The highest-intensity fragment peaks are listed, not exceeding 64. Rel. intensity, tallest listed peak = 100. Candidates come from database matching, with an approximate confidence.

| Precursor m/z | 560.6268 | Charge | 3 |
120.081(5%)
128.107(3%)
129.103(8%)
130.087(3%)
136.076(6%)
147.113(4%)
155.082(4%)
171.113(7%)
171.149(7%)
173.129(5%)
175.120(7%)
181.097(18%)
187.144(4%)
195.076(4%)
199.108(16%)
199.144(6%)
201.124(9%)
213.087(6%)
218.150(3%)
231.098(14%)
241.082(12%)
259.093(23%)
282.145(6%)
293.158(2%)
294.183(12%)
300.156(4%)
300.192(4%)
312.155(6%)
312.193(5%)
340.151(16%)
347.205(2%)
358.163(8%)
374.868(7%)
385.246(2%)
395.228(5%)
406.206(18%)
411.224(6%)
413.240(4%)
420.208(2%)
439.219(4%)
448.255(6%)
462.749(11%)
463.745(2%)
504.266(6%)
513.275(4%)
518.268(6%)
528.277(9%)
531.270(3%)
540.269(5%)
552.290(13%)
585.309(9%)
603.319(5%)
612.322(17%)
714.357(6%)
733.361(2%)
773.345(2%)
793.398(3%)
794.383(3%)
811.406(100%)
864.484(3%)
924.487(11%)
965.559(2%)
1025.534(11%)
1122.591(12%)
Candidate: EEVVTPTLPEHTATR (prob. 99%)
Modified residues: none; Bonds covered: 12 of 14; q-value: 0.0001; Source protein: Isoform 3 of NTF2-related export protein 2 (NXT2, Q9NPJ8-3); Residues: 39-53; Precursor neutral mass: 1678.859 Da; Order taken from the database: A13-T14
Peak identities:
m/z 171.113: int. TP-28
m/z 171.149: int. VV-28
m/z 173.129: int. VT-28
m/z 175.120: y1
m/z 181.097: int. TP-18
m/z 199.108: int. TP
m/z 199.144: int. VV
m/z 201.124: int. VT
m/z 231.098: a2
m/z 241.082: b2-18
m/z 259.093: b2
m/z 282.145: int. TPT-18
m/z 293.158: y5^2
m/z 294.183: int. PTL-18
m/z 300.156: int. TPT
m/z 300.192: int. VVT
m/z 312.193: int. PTL
m/z 340.151: b3-18
m/z 347.205: y3
m/z 358.163: b3
m/z 406.206: y7^2
m/z 413.240: int. TPTL
m/z 439.219: b4-18
m/z 448.255: y4
m/z 462.749: y8^2
m/z 504.266: y9-18^2
m/z 513.275: y9^2
m/z 540.269: b5-18
m/z 585.309: y5
m/z 603.319: y11-18^2
m/z 612.322: y11^2
m/z 714.357: y6
m/z 793.398: y7-18
m/z 794.383: y7-17
m/z 811.406: y7
m/z 924.487: y8
m/z 1025.534: y9
m/z 1122.591: y10

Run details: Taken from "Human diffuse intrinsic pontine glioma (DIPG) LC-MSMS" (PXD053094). Sample origin: Homo sapiens. Whole-cell lysates of DIPG cells immunoprecipitated with anti-Flag affinity gel, eluates run on SDS-PAGE, Coomassie-stained bands excised, in-gel digested and analysed by LC-MS/MS on a Q Exactive HF; database search against human UniProt at 1% FDR. Conditions of this sample: material: anti-Flag immunoprecipitate from whole-cell lysate; extract: Flag affinity pull-down, SDS-PAGE gel bands. enzyme=trypsin. Acquisition: HCD on Q Exactive HF.